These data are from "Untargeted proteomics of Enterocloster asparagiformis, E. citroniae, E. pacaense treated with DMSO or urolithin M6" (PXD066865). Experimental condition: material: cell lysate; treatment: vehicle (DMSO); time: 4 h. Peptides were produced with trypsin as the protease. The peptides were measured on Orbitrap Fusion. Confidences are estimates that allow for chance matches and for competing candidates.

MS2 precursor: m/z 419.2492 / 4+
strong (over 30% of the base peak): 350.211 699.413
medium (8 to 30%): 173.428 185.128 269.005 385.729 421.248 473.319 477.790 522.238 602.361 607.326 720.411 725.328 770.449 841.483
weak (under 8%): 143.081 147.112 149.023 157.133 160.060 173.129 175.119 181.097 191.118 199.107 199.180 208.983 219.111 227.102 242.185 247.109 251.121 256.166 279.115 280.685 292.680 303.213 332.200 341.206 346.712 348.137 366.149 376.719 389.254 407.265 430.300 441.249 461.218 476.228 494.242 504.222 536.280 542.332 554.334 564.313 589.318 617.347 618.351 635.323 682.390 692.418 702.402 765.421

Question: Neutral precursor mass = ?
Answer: Result 1672.968 Da; calc: (m/z − 1.00728) × 4.

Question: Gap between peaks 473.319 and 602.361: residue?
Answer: gap=129.042; residue=glutamate (E); residue mass=129.043

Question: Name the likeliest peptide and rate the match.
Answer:
1. IKFMSIIAAPEGLKR (0.99)

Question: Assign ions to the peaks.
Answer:
175.12	y1
303.21	y2
473.32	y4
602.36	y5
699.41	y6
350.21	y6 2+
770.45	y7
385.73	y7 2+
841.48	y8
421.25	y8 2+
477.79	y9 2+
242.19	b2
389.25	b3
607.33	b5
720.41	b6
292.68	y5-H2O 2+
682.39	y6-NH3
341.21	y6-H2O 2+
376.72	y7-H2O 2+
589.32	b5-H2O
702.40	b6-H2O
692.42	a6
143.08	internal AA
157.13	internal IA-CO
185.13	internal IA
199.11	internal PE-CO
227.10	internal PE
251.12	internal FM-CO
256.17	internal IAA
279.12	internal FM
348.14	internal FMS-H2O
366.15	internal FMS
494.24	internal KFMS

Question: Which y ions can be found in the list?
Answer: y1, y2, y4, y5, y6, y7, y8 and y9.

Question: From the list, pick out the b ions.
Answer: b2, b3, b5 and b6.